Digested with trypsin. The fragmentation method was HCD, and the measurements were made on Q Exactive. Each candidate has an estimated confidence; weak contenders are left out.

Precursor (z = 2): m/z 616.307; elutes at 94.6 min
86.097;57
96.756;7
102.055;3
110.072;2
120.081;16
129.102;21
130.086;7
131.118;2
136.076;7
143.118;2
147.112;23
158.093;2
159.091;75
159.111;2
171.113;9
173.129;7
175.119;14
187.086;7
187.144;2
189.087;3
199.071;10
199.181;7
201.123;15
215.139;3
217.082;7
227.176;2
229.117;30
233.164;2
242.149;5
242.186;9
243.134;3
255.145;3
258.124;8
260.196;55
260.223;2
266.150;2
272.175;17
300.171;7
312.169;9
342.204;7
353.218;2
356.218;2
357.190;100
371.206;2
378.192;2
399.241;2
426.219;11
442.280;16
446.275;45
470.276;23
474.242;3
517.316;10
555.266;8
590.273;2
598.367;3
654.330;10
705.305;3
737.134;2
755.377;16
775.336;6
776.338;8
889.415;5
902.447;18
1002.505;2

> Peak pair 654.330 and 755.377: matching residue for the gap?
The gap comes to 101.047. The residue that fits is threonine (T), residue mass 101.048.

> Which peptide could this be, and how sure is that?
ESIFTVEGGHR (very high, 99%)

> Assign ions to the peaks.
y1 at 175.119; y4 at 426.219; y5 at 555.266; y6 at 654.330; y7 at 755.377; y7++ at 378.192; y8 at 902.447; b2 at 217.082; y1-NH3 at 158.093; b2-H2O at 199.071; a1 at 102.055; a2 at 189.087; immonium L/I at 86.097; immonium H at 110.072; immonium F at 120.081

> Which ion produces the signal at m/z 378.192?
m/z: 378.192 | Ion: y7++ | Description: the last 7 residues (TVEGGHR), charge 2+

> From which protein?
Prohibitin (TRIADDRAFT_26843, B3RZC0, Trichoplax adhaerens), residues 38 to 48.

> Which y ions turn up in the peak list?
y1, y4, y5, y6, y7 and y8.

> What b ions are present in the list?
b2.